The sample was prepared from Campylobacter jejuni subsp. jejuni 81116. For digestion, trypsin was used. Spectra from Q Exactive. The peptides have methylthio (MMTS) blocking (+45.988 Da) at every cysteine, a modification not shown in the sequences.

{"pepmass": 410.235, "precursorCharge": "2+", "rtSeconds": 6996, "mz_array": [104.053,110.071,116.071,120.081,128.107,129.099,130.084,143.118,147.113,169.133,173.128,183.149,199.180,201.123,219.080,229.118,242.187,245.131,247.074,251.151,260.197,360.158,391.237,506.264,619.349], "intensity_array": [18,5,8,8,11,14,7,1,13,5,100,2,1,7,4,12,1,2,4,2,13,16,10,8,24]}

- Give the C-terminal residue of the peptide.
  Lysine, written K.

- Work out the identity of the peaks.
  147.113 (y1), 260.197 (y2), 391.237 (y3), 506.264 (y4), 619.349 (y5), 201.123 (b2), 130.084 (y1-NH3), 242.187 (y2-H2O), 173.128 (a2), 219.080 (int DM-CO), 229.118 (int LD), 245.131 (int ML), 247.074 (int DM), 360.158 (int LDM), 104.053 (immonium M)

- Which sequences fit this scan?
  SILDMLK (0.99)

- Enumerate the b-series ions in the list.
  b2.

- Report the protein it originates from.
  Pyruvate kinase (pyk, A0A3X8Y6M6), residues 115 to 121.